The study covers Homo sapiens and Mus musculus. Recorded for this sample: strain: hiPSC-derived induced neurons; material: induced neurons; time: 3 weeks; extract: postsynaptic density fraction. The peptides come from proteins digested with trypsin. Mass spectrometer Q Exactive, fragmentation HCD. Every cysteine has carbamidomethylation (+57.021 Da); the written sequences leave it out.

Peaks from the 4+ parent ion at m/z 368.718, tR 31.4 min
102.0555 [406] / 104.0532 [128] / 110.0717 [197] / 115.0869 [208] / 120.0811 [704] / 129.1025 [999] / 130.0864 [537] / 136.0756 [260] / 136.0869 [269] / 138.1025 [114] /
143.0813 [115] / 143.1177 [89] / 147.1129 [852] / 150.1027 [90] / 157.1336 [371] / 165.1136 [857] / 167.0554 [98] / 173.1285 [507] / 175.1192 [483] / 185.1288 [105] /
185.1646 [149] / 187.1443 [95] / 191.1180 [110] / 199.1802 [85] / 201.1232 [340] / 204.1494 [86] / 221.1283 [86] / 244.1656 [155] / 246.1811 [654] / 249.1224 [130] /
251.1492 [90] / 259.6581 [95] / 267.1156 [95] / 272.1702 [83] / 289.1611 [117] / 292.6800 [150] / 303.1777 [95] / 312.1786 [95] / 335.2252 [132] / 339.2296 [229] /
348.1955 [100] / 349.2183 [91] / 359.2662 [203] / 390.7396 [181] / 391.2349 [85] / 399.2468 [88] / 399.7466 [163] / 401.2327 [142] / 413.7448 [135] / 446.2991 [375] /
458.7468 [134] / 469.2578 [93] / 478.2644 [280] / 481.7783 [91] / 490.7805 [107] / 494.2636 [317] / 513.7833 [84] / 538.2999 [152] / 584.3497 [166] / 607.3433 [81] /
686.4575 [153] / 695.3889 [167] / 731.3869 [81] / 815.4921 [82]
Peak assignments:
m/z 147.1129: y1 +K
m/z 246.1811: y2 +V
m/z 359.2662: y3 +L
m/z 446.2991: y4 +S
m/z 185.1288: b2 +AL
m/z 584.3497: b5 +RKD
m/z 292.6800: b5²⁺
m/z 349.2183: b6²⁺ +I
m/z 413.7448: b7²⁺ +E
m/z 478.2644: b8²⁺ +E
m/z 513.7833: b9²⁺ +A
m/z 129.1025: y1-H2O
m/z 130.0864: y1-NH3
m/z 469.2578: b8-H2O²⁺
m/z 157.1336: a2
m/z 102.0555: imm E
Possible identities:
* ALRKDIEEASLVK	very strong
PTMs: none; Formula: C64H114N18O21; Theoretical neutral mass: 1470.8406 Da; Cleavages seen: 9 of 12; From protein: Neurofilament medium polypeptide (NEFM, P07197); Protein positions: 205-217; Order taken from the database: A1-L2, R3-D5